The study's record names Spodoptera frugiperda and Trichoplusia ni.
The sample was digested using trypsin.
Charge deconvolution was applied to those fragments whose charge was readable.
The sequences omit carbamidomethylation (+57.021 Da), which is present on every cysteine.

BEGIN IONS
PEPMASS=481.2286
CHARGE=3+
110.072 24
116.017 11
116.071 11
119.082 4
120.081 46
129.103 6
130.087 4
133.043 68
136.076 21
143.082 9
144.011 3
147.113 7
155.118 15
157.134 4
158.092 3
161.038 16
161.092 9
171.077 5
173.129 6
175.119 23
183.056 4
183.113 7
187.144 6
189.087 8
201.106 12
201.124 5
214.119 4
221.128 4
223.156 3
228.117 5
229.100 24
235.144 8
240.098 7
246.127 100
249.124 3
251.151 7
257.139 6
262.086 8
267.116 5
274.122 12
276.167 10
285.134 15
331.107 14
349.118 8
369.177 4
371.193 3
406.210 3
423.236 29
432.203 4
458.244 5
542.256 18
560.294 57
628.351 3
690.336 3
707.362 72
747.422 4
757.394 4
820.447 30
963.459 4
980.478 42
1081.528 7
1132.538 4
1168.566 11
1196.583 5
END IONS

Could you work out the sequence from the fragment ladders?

The precursor ion (m/z 481.2286, charge 3+) has a neutral mass of 1440.664 Da.

Here is the y series, read from the C-terminus and starting from water plus a proton (19.018):
y1 175.119: +156.101 = R
y2 276.167: +101.048 = T
y3 423.236: +147.069 = F
y4 560.294: +137.058 = H
y5 707.362: +147.068 = F
y6 820.447: +113.085 = L/I
y7 980.478: +160.031 = C(+57.02)
y8 1081.528: +101.050 = T
y9 1168.566: +87.038 = S
Last y ion to whole peptide (MH+): 273.11 = possibly C(+57.02) + L/I, or S + W

Combined: [gap 273.11]STCLFHFTR. These steps give only the mass of each gap. L = Leu or Ile.

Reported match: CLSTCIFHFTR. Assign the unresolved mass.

The gap of 273.11 is C[Carbamidomethyl]L, calculated 273.115.
Total: 1440.664 Da calculated, 1440.664 Da from the precursor.

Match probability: 99%
Ions assigned:
immonium H 110.072
immonium F 120.081
a1 133.043
y1-17 158.092
internal ST-28 161.092
internal ST-18 171.077
internal LS-28 173.129
y1 175.119
internal LS-18 183.113
internal ST 189.087
internal LS 201.124
internal FT-28 221.128
a2 246.127
internal FT 249.124
internal FH-28 257.139
internal TC 262.086
b2 274.122
y2 276.167
internal FH 285.134
internal STC-18 331.107
internal STC 349.118
y3-17 406.210
y3 423.236
internal FHF 432.203
y4 560.294
y5-17 690.336
y5 707.362
y6 820.447
y7-17 963.459
y7 980.478
y8 1081.528
y9 1168.566